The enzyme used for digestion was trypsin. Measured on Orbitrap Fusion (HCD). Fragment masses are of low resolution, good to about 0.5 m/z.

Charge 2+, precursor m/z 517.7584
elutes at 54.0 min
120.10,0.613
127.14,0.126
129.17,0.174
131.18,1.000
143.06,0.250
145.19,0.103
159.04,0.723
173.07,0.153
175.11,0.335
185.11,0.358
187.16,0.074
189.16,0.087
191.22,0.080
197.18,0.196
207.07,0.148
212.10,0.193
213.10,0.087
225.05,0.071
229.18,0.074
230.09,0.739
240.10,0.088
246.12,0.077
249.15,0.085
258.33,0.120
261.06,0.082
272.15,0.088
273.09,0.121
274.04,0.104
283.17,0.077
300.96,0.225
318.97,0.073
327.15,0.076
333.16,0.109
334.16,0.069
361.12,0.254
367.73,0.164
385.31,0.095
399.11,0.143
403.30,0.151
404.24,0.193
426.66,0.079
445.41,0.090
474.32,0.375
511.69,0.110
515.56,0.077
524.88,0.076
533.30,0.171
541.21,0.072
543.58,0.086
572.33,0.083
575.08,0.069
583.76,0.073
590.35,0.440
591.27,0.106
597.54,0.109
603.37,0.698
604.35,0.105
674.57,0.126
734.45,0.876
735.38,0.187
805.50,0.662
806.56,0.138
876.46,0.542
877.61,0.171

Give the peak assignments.
175.11 → y1+
361.12 → y2+
474.32 → y3+
603.37 → y4+
734.45 → y5+
367.73 → y5++
805.50 → y6+
403.30 → y6++
876.46 → y7+
230.09 → b3+
212.10 → b3-H2O+
283.17 → b4-H2O+
131.18 → a2+
404.24 → a5+
604.35 → y4+ isotope
735.38 → y5+ isotope
806.56 → y6+ isotope
877.61 → y7+ isotope

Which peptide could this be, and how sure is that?
SAAAMELWR (near certain, 99%)